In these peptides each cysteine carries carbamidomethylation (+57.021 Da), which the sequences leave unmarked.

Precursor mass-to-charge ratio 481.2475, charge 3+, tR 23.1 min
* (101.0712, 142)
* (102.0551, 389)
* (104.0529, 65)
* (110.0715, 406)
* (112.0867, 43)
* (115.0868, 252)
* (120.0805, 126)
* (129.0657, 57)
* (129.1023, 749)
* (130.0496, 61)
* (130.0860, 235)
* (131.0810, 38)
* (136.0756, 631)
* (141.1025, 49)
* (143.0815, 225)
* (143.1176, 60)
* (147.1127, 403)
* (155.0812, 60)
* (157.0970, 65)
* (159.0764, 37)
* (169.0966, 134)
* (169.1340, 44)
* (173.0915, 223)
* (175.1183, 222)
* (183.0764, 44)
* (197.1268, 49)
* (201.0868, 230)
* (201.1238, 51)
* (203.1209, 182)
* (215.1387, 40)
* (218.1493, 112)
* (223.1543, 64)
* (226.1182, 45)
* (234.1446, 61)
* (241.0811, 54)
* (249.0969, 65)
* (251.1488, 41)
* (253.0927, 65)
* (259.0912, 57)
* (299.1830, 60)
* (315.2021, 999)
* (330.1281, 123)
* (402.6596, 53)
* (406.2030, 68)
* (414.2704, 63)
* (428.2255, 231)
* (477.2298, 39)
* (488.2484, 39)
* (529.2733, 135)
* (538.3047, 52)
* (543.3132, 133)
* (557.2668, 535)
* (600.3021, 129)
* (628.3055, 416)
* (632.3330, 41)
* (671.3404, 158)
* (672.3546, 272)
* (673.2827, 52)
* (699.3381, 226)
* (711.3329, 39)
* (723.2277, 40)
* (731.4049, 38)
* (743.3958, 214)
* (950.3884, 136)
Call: RAAEEAAAEEVPAK
Reliability: 99%
Chemical formula: C60H100N18O23 | Error: -0.1 ppm | Backbone bonds with an ion: 11 of 13 | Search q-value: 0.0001 | Source protein: RRM domain-containing protein (PANT1444_LOCUS19668, A0A7S0I2A3) | Species: Phaeocystis antarctica | Neutral mass: 1440.721 Da | Order not fixed by the main ion series: R1-A3
Fragment assignments: 147.11 (y1), 218.15 (y2), 315.20 (y3), 414.27 (y4), 543.31 (y5), 672.35 (y6), 743.40 (y7), 299.18 (b3), 428.23 (b4), 557.27 (b5), 628.31 (b6), 699.34 (b7), 129.10 (y1-H2O), 130.09 (y1-NH3), 201.12 (y2-NH3), 529.27 (a5), 330.13 (int. AEE), 102.06 (imm(E)), 112.09 (imm(R-NH3))

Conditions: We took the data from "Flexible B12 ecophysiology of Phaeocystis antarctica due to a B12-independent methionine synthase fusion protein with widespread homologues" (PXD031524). The sample comes from Phaeocystis antarctica. The proteins underwent trypsin digestion. Acquired on Q Exactive.